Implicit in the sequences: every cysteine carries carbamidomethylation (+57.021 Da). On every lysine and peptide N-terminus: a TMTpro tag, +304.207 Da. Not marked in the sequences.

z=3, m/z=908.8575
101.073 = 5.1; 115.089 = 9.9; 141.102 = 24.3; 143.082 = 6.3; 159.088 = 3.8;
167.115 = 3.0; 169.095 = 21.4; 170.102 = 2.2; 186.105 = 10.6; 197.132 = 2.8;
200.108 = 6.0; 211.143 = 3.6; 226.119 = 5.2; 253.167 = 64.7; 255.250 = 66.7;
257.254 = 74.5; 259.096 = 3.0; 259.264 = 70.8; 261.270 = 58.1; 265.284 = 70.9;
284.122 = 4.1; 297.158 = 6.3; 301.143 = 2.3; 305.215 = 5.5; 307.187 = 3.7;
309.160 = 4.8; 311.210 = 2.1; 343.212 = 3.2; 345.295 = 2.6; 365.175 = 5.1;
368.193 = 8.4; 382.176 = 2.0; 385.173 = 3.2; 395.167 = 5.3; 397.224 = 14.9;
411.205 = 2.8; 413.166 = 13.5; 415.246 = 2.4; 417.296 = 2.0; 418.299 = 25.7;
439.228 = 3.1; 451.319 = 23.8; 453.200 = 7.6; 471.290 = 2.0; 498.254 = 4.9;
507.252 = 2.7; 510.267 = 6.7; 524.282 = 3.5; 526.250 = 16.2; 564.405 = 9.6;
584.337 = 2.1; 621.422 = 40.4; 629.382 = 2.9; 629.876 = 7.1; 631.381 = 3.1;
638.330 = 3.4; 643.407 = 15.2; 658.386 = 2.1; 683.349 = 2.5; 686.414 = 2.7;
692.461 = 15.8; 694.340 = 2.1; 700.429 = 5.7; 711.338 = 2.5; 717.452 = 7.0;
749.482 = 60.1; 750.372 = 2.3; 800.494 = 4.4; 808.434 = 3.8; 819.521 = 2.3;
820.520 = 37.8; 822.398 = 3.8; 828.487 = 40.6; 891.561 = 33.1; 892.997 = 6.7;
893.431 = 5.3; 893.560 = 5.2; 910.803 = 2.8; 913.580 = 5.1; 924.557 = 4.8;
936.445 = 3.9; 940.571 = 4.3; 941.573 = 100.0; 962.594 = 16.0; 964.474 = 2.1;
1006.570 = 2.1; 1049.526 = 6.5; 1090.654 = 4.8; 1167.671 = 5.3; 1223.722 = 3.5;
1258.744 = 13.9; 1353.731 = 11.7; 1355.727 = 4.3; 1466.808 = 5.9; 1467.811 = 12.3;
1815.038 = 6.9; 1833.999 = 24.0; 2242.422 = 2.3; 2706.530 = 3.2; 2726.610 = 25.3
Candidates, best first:
  LPQGQLPEGELPAQAAAGAGIK (confident, 99%)
Elemental formula: C109[13C]14H204N28[15N]4O36
Monoisotopic mass: 2723.5467 Da
Matched intensity: 45%
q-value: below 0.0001
Protein match: Protein AHNAK2 isoform X2 (Ahnak2, A0A9J7FZR3)
Ions assigned: 284.122 (internal PEG); 297.158 (internal PAQ); 305.215 (tag ion); 368.193 (internal PAQA); 413.166 (internal PEGE); 418.299 (b1); 439.228 (internal PAQAA); 451.319 (y1); 510.267 (internal PAQAAA); 524.282 (internal PQGQL); 526.250 (internal PEGEL); 564.405 (y2); 621.422 (y3); 629.876 (y11++); 643.407 (b3); 686.414 (y12++); 692.461 (y4); 700.429 (b4); 749.482 (y5); 800.494 (a5); 820.520 (y6); 828.487 (b5); 891.561 (y7); 913.580 (a6); 924.557 (b6-NH3); 941.573 (b6); 962.594 (y8); 1090.654 (y9); 1167.671 (b8); 1258.744 (y11); 1353.731 (b10); 1466.808 (b11); 1833.999 (b15)

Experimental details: The sample was sourced from Cricetulus griseus. Recorded for this sample: run type: fraction series; strain: CHO-K1 GS; material: cells; extract: tryptic peptides, high pH reversed-phase fraction; fraction: fraction 3. The digest was prepared with trypsin. The measurements were made on timsTOF Pro.